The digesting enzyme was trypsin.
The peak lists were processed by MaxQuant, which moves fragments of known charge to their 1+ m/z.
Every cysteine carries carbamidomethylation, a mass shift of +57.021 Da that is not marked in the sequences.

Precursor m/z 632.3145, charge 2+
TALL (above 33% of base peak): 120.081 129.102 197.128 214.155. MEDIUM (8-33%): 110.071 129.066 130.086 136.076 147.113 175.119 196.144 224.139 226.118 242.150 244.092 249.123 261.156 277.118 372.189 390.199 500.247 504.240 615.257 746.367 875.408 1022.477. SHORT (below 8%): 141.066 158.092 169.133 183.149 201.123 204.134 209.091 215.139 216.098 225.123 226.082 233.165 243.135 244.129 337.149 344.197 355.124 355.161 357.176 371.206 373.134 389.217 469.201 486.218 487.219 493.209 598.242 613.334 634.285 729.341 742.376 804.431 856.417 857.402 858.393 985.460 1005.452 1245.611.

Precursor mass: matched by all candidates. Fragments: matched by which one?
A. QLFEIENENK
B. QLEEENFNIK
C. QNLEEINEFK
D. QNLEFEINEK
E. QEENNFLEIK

Answer: A, QLFEIENENK.

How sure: 99%
Interpreted peaks:
mz,ion
147.113,y1
261.156,y2
390.199,y3
504.240,y4
746.367,y6
875.408,y7
1022.477,y8
242.150,b2
389.217,b3
129.102,y1-18
130.086,y1-17
244.129,y2-17
487.219,y4-17
729.341,y6-17
1005.452,y8-17
224.139,b2-18
225.123,b2-17
371.206,b3-18
372.189,b3-17
500.247,b4-18
613.334,b5-18
742.376,b6-18
856.417,b7-18
857.402,b7-17
985.460,b8-18
214.155,a2
215.139,int EI-28
216.098,int EN-28
226.082,int EN-18
243.135,int EI
244.092,int EN
249.123,int FE-28
277.118,int FE
355.124,int ENE-18
357.176,int IEN
373.134,int ENE
486.218,int EIEN
120.081,imm(F)